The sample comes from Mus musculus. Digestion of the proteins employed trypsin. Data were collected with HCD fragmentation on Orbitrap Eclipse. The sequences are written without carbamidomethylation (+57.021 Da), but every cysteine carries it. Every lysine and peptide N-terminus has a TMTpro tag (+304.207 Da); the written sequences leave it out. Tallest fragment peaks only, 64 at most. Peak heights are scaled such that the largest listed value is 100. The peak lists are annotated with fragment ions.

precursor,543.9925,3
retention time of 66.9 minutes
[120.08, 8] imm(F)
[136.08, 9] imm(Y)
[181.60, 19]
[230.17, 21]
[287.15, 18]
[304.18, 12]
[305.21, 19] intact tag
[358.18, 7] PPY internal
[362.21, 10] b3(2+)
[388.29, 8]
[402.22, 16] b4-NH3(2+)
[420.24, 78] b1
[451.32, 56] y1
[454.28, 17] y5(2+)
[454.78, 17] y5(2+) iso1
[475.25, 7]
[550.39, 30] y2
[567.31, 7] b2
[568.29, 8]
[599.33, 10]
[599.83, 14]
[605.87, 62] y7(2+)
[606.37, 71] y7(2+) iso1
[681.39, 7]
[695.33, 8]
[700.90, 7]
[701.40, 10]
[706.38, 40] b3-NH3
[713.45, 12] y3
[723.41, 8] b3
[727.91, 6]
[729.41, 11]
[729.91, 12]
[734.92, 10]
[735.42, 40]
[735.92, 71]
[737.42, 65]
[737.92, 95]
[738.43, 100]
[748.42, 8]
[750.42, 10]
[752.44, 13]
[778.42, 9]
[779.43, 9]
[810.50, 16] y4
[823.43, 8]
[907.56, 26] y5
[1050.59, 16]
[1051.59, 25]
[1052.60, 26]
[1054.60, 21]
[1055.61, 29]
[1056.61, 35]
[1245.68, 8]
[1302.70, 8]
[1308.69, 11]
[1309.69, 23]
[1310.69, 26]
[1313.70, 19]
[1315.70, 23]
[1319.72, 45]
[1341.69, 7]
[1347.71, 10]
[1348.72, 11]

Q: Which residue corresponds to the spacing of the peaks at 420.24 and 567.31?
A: The spacing comes out at 147.07. That corresponds to phenylalanine (F), residue mass 147.07.

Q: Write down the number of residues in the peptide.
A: 8 residues long.

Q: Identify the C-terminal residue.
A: Lysine (K).

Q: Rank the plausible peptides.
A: DFRPPYVK
Conf.: confident, 99%
Also possible: none close

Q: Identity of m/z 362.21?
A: The peak at m/z 362.21 is the ion b3(2+), which here means the first 3 residues (DFR), charge 2+.